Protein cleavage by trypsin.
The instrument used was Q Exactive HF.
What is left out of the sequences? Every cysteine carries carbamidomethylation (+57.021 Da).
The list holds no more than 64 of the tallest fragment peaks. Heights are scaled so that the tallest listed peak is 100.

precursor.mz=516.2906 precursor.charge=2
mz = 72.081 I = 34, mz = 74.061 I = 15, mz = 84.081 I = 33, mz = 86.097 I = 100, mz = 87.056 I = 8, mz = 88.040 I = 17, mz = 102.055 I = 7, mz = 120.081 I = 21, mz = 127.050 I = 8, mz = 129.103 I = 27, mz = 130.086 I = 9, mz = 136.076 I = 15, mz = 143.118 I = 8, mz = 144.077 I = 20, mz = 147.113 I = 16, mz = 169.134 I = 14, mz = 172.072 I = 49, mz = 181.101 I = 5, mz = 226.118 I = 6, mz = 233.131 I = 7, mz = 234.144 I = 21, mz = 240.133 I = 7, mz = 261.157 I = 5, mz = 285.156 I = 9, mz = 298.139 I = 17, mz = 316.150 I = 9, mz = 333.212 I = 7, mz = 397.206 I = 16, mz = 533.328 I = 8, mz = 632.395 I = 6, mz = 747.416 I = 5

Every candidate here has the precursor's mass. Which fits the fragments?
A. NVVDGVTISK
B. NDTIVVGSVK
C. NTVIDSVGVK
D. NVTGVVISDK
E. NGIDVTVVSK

E. How many b and y ions does each candidate match? 2 for A, 2 for B, 1 for C, 1 for D and 8 for E.

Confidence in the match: firm
Matched peaks: 72.081 (imm. V); 74.061 (imm. T); 84.081 (imm. K-NH3); 86.097 (imm. L/I); 87.056 (a1); 88.040 (imm. D); 129.103 (y1-H2O); 130.086 (y1-NH3); 144.077 (a2); 147.113 (y1); 172.072 (b2); 234.144 (y2); 285.156 (b3); 298.139 (int DVT-H2O); 316.150 (int DVT); 333.212 (y3); 533.328 (y5); 632.395 (y6); 747.416 (y7)